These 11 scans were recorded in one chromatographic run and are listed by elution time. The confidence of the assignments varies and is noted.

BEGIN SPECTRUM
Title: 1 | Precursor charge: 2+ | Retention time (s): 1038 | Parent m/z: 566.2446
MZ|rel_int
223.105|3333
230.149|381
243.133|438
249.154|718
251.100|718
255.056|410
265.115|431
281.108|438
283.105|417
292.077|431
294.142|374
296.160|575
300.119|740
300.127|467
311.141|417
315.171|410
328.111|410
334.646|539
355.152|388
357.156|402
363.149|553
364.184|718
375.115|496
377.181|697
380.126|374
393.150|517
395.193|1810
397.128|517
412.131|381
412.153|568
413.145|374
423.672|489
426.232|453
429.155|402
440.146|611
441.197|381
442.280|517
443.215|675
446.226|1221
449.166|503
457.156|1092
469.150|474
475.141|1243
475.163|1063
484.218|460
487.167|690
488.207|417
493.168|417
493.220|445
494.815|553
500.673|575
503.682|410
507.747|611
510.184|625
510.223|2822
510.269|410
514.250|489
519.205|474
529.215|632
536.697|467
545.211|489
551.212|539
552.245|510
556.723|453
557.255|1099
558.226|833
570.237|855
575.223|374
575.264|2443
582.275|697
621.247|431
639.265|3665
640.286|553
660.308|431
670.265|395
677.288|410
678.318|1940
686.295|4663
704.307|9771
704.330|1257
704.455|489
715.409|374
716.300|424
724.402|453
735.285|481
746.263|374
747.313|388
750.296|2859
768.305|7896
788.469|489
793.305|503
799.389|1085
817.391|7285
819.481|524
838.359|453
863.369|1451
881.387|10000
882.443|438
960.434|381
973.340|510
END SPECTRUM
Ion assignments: 294.142 -> y2+ +M[Oxidation]K, 395.193 -> y3+ +T, 510.223 -> y4+ +D, 639.265 -> y5+ +E, 768.305 -> y6+ +E, 881.387 -> y7+ +L, 441.197 -> y7++, 251.100 -> b2+ +SY, 364.184 -> b3+ +L, 493.220 -> b4+ +E, 838.359 -> b7+ +EDT, 230.149 -> y2-CH4SO+, 377.181 -> y3-H2O+, 575.264 -> y5-CH4SO+, 621.247 -> y5-H2O+, 704.307 -> y6-CH4SO+, 750.296 -> y6-H2O+, 817.391 -> y7-CH4SO+, 863.369 -> y7-H2O+, 223.105 -> a2+, 475.163 -> int(EEDT)
Peptide: SYLEEDTM[Oxidation]K (99%)
Calculated monoisotopic mass: 1130.4802 Da
Matched intensity: 55%

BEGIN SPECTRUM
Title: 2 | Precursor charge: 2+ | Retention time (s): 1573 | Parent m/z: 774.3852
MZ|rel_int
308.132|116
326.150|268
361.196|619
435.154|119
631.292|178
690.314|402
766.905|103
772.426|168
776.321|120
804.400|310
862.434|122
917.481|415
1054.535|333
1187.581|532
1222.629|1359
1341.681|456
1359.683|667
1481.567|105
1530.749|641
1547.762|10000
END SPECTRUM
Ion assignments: 361.196 -> y2+ +WR, 804.400 -> y6+, 917.481 -> y7+ +L, 1054.535 -> y8+ +H, 1222.629 -> y10+ +PA, 1359.683 -> y11+ +H, 326.150 -> b3+ +TSH, 631.292 -> b6+ +PAH, 1187.581 -> b11+, 1341.681 -> y11-H2O+, 308.132 -> b3-H2O+, 1547.762 -> p+
Peptide: TSHPAHLLTNDWR (99%)
Calculated monoisotopic mass: 1546.7641 Da
Matched intensity: 90%

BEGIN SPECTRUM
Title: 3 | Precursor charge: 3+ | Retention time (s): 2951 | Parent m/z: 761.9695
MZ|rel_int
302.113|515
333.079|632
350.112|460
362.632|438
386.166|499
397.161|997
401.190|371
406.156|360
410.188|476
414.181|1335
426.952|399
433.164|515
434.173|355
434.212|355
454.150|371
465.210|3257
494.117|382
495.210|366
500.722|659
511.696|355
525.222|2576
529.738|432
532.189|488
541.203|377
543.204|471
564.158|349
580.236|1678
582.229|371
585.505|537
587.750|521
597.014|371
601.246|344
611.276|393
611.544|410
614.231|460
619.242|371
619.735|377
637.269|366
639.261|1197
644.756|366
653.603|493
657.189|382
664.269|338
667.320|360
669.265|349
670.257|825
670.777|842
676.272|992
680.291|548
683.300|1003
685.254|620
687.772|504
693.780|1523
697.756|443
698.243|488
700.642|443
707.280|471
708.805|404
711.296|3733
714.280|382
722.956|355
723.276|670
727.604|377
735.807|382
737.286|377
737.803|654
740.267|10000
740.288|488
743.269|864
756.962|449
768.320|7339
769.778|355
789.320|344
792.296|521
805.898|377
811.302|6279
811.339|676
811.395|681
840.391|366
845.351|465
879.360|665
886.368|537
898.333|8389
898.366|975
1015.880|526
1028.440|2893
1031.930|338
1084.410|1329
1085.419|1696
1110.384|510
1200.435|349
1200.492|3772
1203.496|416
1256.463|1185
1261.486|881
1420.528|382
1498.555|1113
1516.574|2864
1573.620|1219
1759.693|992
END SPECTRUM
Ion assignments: 465.210 -> y4+, 580.236 -> y5+ +D, 740.267 -> y6+ +C[Carbamidomethyl], 811.302 -> y7+ +A, 406.156 -> y7++, 898.333 -> y8+ +S, 1084.410 -> y9+ +W, 1256.463 -> y11+ +GD, 1516.574 -> y13+ +PY, 1759.693 -> y15+ +WG, 397.161 -> b3+ +VHC[Carbamidomethyl], 525.222 -> b4+ +Q, 711.296 -> b5+ +W, 768.320 -> b6+ +G, 1028.440 -> b8+ +PY, 1200.492 -> b10+ +GD, 693.780 -> b11++ +W, 619.735 -> y11-H2O++, 1498.555 -> y13-H2O+, 1015.880 -> y17-NH3++, 683.300 -> a5+, 302.113 -> int(DW), 1085.419 -> y9+ 13C
Peptide: VHC[Carbamidomethyl]QWGPYGDWSAC[Carbamidomethyl]DGC[Carbamidomethyl]TK (99%)
Calculated monoisotopic mass: 2282.8932 Da
Matched intensity: 62%

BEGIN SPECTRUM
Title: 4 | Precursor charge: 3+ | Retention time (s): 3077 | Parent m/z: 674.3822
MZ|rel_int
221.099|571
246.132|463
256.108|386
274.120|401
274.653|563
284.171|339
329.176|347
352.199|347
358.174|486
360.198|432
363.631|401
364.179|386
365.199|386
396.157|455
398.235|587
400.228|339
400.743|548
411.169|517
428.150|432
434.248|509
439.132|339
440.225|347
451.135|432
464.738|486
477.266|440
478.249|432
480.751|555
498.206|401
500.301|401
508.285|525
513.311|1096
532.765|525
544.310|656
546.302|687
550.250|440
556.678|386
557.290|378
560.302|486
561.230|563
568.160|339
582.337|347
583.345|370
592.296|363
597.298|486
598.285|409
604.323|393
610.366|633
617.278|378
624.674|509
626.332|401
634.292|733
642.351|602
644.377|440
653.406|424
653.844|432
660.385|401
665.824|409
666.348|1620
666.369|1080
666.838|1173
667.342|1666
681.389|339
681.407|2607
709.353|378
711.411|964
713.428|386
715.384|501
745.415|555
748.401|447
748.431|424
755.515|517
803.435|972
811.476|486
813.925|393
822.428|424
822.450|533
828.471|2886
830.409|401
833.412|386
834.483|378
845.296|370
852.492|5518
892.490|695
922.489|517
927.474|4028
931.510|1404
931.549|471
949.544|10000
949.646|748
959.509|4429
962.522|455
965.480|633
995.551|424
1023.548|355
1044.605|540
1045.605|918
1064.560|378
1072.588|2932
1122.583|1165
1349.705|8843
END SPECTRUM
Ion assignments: 513.311 -> y4+, 642.351 -> y5+ +E, 852.492 -> y7+ +PL, 949.544 -> y8+ +P, 582.337 -> b5+, 681.407 -> b6+ +V, 828.471 -> b7+ +F, 959.509 -> b8+ +M, 1072.588 -> b9+ +L, 834.483 -> y7-H2O+, 931.549 -> y8-H2O+, 1044.605 -> y9-H2O+, 1045.605 -> y9-NH3+, 711.411 -> y12-H2O++, 803.435 -> y14-H2O++, 681.389 -> b12-H2O++, 653.406 -> a6+, 931.510 -> a8+
Peptide: IQRPSVFMLPPLEHTKK (99%)
Calculated monoisotopic mass: 2020.1292 Da
Matched intensity: 41%

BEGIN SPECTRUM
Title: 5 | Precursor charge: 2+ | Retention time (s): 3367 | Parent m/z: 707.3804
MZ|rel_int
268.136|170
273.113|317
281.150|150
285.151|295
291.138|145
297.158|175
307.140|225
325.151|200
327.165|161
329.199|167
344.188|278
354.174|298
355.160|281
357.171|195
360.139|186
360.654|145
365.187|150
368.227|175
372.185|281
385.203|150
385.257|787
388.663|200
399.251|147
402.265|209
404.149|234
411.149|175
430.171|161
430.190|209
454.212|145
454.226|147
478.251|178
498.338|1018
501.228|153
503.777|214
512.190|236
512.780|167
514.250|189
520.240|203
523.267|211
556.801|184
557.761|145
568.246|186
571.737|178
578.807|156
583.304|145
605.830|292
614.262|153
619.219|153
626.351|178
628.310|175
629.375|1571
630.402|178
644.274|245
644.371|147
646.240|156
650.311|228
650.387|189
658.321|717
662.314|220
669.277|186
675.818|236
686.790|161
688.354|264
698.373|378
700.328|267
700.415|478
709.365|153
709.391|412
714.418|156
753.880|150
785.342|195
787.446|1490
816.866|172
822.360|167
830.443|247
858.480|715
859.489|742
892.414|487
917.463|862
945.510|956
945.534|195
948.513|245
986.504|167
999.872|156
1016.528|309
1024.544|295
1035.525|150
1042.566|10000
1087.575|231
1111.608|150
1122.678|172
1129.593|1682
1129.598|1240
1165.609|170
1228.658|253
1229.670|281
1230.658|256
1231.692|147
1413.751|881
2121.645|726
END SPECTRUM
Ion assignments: 385.257 -> y3+ +PLR, 498.338 -> y4+ +L, 629.375 -> y5+ +M, 700.415 -> y6+ +A, 787.446 -> y7+ +S, 858.480 -> y8+ +A, 945.510 -> y9+ +S, 1042.566 -> y10+ +P, 1129.598 -> y11+ +S, 1228.658 -> y12+ +V, 285.151 -> b3+ +GQV, 372.185 -> b4+ +S, 368.227 -> y3-NH3+, 1024.544 -> y10-H2O+, 512.780 -> y10-H2O++, 605.830 -> y12-H2O++, 354.174 -> b4-H2O+, 355.160 -> b4-NH3+, 698.373 -> p-H2O++, 1413.751 -> p+, 859.489 -> y8+ 13C, 1229.670 -> y12+ 13C
Peptide: GQVSPSASAMLPLR (99%)
Calculated monoisotopic mass: 1412.7446 Da
Matched intensity: 55%

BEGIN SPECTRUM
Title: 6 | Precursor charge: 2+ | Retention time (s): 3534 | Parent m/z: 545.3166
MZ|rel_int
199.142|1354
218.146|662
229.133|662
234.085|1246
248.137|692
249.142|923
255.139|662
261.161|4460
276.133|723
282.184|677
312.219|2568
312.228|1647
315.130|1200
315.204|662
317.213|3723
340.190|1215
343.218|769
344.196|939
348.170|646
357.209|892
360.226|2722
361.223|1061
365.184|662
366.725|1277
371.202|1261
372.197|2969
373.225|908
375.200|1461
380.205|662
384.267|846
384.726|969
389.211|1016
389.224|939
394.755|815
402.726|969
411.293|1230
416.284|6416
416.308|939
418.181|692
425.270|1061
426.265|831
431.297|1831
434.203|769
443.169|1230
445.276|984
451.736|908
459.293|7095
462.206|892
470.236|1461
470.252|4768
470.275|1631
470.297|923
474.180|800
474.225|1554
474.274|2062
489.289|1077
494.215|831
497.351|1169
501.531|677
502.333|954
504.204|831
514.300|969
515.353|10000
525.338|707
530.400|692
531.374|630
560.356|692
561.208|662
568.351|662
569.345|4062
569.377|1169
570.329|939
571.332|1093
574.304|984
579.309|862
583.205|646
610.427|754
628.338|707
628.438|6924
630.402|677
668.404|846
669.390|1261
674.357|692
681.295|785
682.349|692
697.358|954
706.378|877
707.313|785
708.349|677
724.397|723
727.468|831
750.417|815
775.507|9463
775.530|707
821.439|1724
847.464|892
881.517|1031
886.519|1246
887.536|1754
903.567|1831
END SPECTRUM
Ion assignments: 218.146 -> y2+ +AK, 317.213 -> y3+ +V, 416.284 -> y4+ +V, 515.353 -> y5+ +V, 628.438 -> y6+ +I, 775.507 -> y7+ +F, 903.567 -> y8+ +Q, 315.130 -> b3+ +DAQ, 462.206 -> b4+ +F, 674.357 -> b6+ +IV, 434.203 -> a4+, 312.228 -> int(IVV), 360.226 -> int(FIV), 411.293 -> int(IVVV), 459.293 -> int(FIVV)
Peptide: DAQFIVVVAK (99%)
Calculated monoisotopic mass: 1088.6230 Da
Matched intensity: 37%

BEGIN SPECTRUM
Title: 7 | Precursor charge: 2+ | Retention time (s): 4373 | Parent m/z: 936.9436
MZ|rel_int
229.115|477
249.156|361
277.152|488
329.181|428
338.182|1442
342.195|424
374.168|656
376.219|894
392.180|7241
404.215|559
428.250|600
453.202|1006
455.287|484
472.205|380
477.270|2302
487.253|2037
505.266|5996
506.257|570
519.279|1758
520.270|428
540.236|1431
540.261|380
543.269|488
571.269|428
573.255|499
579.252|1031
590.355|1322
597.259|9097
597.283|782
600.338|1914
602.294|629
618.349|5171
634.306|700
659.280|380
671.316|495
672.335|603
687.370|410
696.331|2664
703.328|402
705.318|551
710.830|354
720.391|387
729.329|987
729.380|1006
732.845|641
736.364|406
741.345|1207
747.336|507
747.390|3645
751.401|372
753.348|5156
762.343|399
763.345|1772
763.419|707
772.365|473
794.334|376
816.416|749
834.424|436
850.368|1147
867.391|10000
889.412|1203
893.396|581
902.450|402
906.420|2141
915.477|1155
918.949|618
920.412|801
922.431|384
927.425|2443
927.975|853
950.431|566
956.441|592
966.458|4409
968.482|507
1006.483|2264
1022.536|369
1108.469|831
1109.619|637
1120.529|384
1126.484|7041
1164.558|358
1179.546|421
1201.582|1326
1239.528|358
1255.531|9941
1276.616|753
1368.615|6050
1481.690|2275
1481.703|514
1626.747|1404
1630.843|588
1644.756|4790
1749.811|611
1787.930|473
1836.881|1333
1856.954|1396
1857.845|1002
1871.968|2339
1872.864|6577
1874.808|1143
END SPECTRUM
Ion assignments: 338.182 -> y2+ +YR, 453.202 -> y3+ +D, 540.236 -> y4+ +S, 597.259 -> y5+ +G, 696.331 -> y6+ +V, 753.348 -> y7+ +G, 867.391 -> y8+ +N, 966.458 -> y9+ +V, 1126.484 -> y10+ +C[Carbamidomethyl], 1255.531 -> y11+ +E, 1368.615 -> y12+ +L, 1481.703 -> y13+ +L, 741.345 -> y13++, 1644.756 -> y14+ +Y, 229.115 -> b2+ +EV, 392.180 -> b3+ +Y, 505.266 -> b4+ +L, 618.349 -> b5+ +L, 747.390 -> b6+ +E, 1006.483 -> b8+ +C[Carbamidomethyl]V, 1120.529 -> b9+ +N, 1276.616 -> b11+ +GV, 579.252 -> y5-H2O+, 850.368 -> y8-NH3+, 1108.469 -> y10-H2O+, 732.845 -> y13-NH3++, 1626.747 -> y14-H2O+, 374.168 -> b3-H2O+, 487.253 -> b4-H2O+, 600.338 -> b5-H2O+, 729.380 -> b6-H2O+, 889.412 -> b7-H2O+, 477.270 -> a4+, 590.355 -> a5+, 1872.864 -> p+, 249.156 -> int(YL-CO), 277.152 -> int(YL), 376.219 -> int(VYL), 519.279 -> int(YLLE)
Peptide: EVYLLEC[Carbamidomethyl]VNGVGSDYR (99%)
Calculated monoisotopic mass: 1871.8724 Da
Matched intensity: 72%

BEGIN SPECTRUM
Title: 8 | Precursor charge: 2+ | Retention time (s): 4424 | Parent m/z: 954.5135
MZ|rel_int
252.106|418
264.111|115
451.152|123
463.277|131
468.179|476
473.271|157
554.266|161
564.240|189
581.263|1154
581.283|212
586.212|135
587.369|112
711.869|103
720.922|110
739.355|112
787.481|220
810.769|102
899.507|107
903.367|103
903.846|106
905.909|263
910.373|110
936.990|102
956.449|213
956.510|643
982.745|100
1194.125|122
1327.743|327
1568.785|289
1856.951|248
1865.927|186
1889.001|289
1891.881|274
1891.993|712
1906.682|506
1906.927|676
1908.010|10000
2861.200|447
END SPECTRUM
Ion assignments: 1327.743 -> y12+, 720.922 -> y13++ +L, 252.106 -> b2+ +NH, 468.179 -> b4+ +SE, 581.263 -> b5+ +L, 451.152 -> b4-NH3+, 564.240 -> b5-NH3+, 1908.010 -> p+
Peptide: NHSELPETTLSIIINAR (60%) or another sequence or form (40%)

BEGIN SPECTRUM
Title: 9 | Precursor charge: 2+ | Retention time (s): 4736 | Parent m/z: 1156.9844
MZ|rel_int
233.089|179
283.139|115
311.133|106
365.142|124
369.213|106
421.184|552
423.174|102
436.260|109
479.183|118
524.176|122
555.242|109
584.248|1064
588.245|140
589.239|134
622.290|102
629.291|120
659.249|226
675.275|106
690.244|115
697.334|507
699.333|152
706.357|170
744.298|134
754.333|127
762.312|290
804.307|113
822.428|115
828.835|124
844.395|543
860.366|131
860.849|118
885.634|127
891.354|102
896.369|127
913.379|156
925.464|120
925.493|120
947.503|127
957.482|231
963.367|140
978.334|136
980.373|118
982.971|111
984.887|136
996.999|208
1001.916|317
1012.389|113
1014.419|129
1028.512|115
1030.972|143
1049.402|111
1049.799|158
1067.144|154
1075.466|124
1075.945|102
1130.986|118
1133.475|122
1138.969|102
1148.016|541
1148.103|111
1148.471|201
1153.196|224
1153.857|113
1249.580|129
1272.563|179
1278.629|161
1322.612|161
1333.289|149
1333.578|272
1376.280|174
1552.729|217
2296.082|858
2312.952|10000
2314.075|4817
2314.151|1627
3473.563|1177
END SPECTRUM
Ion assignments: 421.184 -> y4+, 584.248 -> y5+ +Y, 697.334 -> y6+ +I, 844.395 -> y7+ +F, 957.482 -> y8+ +L, 1333.578 -> y11+ +SC[Carbamidomethyl]E, 1001.916 -> y17++, 1075.466 -> y18++ +F, 588.245 -> b4+, 675.275 -> b5+ +S, 762.312 -> b6+ +S, 980.373 -> b8+ +SM, 744.298 -> b6-H2O+, 963.367 -> b8-NH3+, 1049.402 -> b9-H2O+, 283.139 -> a2+, 1148.471 -> p-NH3++, 2312.952 -> p+
Peptide: YFYNSSSMSC[Carbamidomethyl]ELFIYGGC[Carbamidomethyl]K (99%)
Calculated monoisotopic mass: 2311.9588 Da
Matched intensity: 48%

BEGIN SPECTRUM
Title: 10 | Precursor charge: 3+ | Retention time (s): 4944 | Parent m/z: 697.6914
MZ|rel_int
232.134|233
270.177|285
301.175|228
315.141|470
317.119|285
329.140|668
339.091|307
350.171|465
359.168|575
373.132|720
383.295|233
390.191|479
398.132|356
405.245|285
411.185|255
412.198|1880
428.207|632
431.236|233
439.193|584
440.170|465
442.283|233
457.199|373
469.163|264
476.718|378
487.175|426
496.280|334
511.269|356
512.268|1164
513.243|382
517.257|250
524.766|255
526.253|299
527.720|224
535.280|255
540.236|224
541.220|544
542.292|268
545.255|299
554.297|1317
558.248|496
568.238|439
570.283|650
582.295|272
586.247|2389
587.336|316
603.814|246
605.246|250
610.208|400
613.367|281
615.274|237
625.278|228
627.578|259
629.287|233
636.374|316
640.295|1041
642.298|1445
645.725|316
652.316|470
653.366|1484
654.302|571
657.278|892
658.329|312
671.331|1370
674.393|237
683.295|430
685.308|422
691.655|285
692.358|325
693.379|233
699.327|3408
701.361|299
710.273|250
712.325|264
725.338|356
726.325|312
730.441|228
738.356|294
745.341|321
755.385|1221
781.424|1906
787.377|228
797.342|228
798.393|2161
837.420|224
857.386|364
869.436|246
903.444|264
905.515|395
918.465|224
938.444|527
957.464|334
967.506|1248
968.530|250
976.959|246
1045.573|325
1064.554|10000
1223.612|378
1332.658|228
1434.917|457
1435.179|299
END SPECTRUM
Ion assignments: 554.297 -> y4+, 653.366 -> y5+ +V, 781.424 -> y6+ +Q, 967.506 -> y7+ +W, 1064.554 -> y8+ +P, 270.177 -> b3+ +IVG, 570.283 -> b7+, 699.327 -> b8+ +E, 798.393 -> b9+ +V, 869.436 -> b10+ +A, 405.245 -> y3-H2O+, 938.444 -> b11-H2O+, 542.292 -> a7+, 671.331 -> a8+, 373.132 -> int(DGAE), 412.198 -> int(PWQ), 755.385 -> int(PWQVML)
Peptide: IVGGDGAEVASAPWQVMLYK (99%)
Calculated monoisotopic mass: 2090.0507 Da
Matched intensity: 47%

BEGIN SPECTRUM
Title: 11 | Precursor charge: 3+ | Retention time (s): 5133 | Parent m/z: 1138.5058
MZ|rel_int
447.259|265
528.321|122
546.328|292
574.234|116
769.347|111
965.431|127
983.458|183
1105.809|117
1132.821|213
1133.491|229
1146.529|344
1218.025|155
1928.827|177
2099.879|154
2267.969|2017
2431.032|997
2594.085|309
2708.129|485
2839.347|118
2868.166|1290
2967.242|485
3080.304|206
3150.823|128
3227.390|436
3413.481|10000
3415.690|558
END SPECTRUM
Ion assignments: 769.347 -> y12++, 1928.827 -> y15+ +FED, 2099.879 -> y17+ +GN, 2267.969 -> y19+ +PA, 2431.032 -> y20+ +Y, 2594.085 -> y21+ +Y, 2708.129 -> y22+ +N, 2868.166 -> y23+ +C[Carbamidomethyl], 2967.242 -> y24+ +V, 3080.304 -> y25+ +L, 3227.390 -> y26+ +F, 447.259 -> b4+, 546.328 -> b5+ +V, 983.458 -> b8+ +C[Carbamidomethyl]NY, 1146.529 -> b9+ +Y, 528.321 -> b5-H2O+, 1132.821 -> p-NH3+++, 3413.481 -> p+
Peptide: VSFLVC[Carbamidomethyl]NYYPAGNFEDERPFVEGDWC[Carbamidomethyl]SR (90%)
Calculated monoisotopic mass: 3412.4917 Da
Matched intensity: 92%

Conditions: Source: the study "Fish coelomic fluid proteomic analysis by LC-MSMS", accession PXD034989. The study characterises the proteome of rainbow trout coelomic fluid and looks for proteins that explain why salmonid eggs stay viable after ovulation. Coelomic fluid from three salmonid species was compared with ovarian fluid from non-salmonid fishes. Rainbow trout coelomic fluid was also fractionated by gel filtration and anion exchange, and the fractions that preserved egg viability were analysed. Digestion enzyme: trypsin. Note that the instrument was timsTOF Pro.